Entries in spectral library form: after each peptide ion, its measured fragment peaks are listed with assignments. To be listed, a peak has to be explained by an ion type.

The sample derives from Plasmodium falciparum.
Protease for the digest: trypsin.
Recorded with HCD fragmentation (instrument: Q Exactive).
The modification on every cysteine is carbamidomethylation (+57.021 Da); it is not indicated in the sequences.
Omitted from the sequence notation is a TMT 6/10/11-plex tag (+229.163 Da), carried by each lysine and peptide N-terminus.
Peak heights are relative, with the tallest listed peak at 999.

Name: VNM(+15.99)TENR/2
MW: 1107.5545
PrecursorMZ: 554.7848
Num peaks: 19
112.087 105 imm. R-NH3
158.092 145 y1-NH3
175.119 412 y1
230.170 576 intact tag
272.135 236 y2-NH3
289.162 512 y2
301.244 345 a1
329.239 265 b1
415.286 410 a2
418.204 275 y3
443.282 252 b2
502.226 80 y4-NH3
519.252 82 y4
522.785 999 precursor-CH4SO^2
526.319 153 b3-CH4SO
602.289 59 y5-CH4SO
627.366 143 b4-CH4SO
716.332 179 y6-CH4SO
756.409 177 b5-CH4SO
Confidence: high, 99%